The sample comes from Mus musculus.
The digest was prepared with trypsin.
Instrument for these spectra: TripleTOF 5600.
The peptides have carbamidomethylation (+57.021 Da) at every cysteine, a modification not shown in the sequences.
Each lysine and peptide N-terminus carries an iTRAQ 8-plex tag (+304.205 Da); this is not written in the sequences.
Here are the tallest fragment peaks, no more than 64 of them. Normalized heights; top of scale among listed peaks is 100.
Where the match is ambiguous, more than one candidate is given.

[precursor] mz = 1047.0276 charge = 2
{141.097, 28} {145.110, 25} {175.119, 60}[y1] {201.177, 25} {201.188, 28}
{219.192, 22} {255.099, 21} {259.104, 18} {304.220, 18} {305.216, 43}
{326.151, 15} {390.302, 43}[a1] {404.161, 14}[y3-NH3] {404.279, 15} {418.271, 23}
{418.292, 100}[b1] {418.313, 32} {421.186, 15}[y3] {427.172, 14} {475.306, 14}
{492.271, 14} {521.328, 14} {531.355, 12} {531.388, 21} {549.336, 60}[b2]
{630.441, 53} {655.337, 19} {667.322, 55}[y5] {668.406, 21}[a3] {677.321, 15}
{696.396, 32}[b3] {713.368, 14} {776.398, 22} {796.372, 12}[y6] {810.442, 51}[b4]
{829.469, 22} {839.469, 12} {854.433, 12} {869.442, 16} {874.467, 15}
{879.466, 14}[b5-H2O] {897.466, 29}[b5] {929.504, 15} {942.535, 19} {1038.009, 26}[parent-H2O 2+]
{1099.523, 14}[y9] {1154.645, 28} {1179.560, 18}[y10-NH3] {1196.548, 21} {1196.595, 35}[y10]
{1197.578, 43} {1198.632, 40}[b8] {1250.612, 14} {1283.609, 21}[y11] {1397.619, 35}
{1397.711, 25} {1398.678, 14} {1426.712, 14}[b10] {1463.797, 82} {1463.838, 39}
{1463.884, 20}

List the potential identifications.
LMFNSPGFVEFVMDR (prob. 99%)

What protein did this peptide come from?
26S proteasome non-ATPase regulatory subunit 5 (Psmd5, Q8BJY1), residues 430 to 444.

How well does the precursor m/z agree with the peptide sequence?
That is an error of -1.1 ppm, since the calculated m/z is 1047.0287.

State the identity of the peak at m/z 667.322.
The identity of the m/z 667.322 peak is y5: the last 5 residues (FVMDR), charge 1+.